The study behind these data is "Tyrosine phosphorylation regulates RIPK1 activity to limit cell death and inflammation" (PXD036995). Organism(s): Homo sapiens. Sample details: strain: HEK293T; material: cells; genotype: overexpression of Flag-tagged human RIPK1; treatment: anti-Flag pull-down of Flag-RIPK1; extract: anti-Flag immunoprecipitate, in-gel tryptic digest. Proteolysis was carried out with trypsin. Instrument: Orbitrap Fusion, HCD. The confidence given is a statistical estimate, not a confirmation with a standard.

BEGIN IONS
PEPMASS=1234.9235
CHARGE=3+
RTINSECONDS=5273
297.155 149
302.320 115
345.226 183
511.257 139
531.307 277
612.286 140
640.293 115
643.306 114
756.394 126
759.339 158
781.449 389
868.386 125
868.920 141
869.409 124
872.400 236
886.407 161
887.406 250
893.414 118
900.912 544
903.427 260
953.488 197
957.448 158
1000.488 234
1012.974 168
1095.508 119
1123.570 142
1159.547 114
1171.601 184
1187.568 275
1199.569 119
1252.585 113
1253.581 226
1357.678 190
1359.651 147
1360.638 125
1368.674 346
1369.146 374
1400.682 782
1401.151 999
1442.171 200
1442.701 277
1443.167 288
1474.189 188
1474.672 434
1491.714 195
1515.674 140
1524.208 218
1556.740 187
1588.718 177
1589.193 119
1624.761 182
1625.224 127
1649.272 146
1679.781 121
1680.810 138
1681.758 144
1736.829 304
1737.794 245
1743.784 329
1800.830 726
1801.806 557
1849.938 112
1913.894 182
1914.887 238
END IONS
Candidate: IAGTNAEVM[Oxidation]PAQWEFQIGPC[Carbamidomethyl]EGISM[Oxidation]GDHLWVAR (very likely)
Elemental formula: C162H244N44O50S3; Precursor mass error: +11.4 ppm; Share of listed intensity explained: 45%; Bonds covered: 14 of 32; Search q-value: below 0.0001; Species: Homo sapiens; Observed mass: 3701.749 Da; Order not shown by the fragments: I1-V8, A11-Q12, E14-Q16, P19-E21, G22-I23, S24-M25, G26-D27, H28-L29, V31-R33
Interpreted peaks: 345.226 -> y3, 531.307 -> y4, 781.449 -> y6, 953.488 -> y8, 1187.568 -> y10, 1357.678 -> y12, 1743.784 -> y15, 872.400 -> y15^2, 1800.830 -> y16, 900.912 -> y16^2, 1913.894 -> y17, 957.448 -> y17^2, 1159.547 -> y20^2, 1252.585 -> y21^2, 1474.189 -> y25^2, 756.394 -> b8, 903.427 -> b9, 1000.488 -> b10, 1199.569 -> b12, 1679.781 -> b30^2, 1123.570 -> y10-64, 1736.829 -> y16-64, 868.920 -> y16-64^2, 1012.974 -> y18-17^2, 1442.171 -> y25-64^2, 511.257 -> b6-17, 640.293 -> b7-17, 886.407 -> b9-17, 297.155 -> int(PAQ), 1914.887 -> y17+i